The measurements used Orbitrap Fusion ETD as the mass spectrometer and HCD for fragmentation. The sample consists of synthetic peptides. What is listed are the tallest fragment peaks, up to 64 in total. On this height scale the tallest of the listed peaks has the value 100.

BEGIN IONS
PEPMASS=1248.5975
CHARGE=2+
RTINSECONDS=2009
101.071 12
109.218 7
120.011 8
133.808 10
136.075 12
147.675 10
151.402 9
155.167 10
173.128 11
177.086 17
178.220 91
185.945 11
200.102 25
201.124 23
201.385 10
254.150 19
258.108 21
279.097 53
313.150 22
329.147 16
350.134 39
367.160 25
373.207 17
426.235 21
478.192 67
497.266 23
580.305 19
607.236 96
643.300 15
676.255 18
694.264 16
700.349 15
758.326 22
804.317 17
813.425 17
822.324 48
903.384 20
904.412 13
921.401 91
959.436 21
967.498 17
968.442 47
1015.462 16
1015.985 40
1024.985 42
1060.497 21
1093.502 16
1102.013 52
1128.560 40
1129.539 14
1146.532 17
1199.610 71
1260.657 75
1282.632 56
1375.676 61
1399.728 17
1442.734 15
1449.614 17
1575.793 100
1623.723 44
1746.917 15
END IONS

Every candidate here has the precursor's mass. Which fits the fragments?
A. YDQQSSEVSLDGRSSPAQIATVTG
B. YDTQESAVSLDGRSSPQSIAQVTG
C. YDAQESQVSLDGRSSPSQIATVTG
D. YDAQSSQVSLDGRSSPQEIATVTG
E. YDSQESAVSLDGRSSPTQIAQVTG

C, YDAQESQVSLDGRSSPSQIATVTG. Count the b and y ions that match: 6 for A, 2 for B, 16 for C, 7 for D and 2 for E.

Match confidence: 99%
Peak annotations:
  101.071 Q immonium
  136.075 Y immonium
  173.128 internal SL-CO
  177.086 y2
  200.102 internal AQ
  201.124 internal SL
  258.108 internal QE
  279.097 b2
  313.150 internal PSQ
  329.147 internal AQE
  350.134 b3
  373.207 internal ATVT
  426.235 internal PSQI
  478.192 b4
  497.266 internal PSQIA
  607.236 b5
  676.255 b6-H2O
  694.264 b6
  804.317 b7-H2O
  822.324 b7
  903.384 b8-H2O
  904.412 b17++
  921.401 b8
  959.436 b18-H2O++
  968.442 b18++
  1015.985 b19-H2O++
  1024.985 b19++
  1060.497 b20++
  1102.013 b21-H2O++
  1260.657 y13
  1375.676 y14
  1575.793 y16
  1623.723 b15